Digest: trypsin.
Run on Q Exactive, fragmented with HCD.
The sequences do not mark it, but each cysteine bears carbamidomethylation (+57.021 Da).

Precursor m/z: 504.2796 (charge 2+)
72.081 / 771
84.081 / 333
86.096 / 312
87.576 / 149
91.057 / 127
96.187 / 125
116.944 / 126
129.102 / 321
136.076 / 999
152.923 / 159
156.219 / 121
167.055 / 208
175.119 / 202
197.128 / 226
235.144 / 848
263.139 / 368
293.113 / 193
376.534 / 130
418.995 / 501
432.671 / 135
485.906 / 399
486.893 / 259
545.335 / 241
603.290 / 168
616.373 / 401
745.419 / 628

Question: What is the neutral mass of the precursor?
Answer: By the relation M = (m/z − 1.00728) × 2, M is 1006.545 Da.

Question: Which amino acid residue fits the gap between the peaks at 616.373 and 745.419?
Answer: Measured gap 129.046 versus residue mass 129.043: a match to glutamate (E).

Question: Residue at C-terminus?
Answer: R, arginine.

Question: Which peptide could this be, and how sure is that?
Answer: VYEATAVVR, very strong, 99%

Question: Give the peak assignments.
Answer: 72.081 (V immonium) | 136.076 (Y immonium) | 175.119 (y1) | 235.144 (a2) | 263.139 (b2) | 293.113 (int. YE) | 545.335 (y5) | 616.373 (y6) | 745.419 (y7)

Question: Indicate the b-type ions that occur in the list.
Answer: b2.

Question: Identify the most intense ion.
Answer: For m/z 136.076, the assignment is Y immonium: the immonium ion of tyrosine.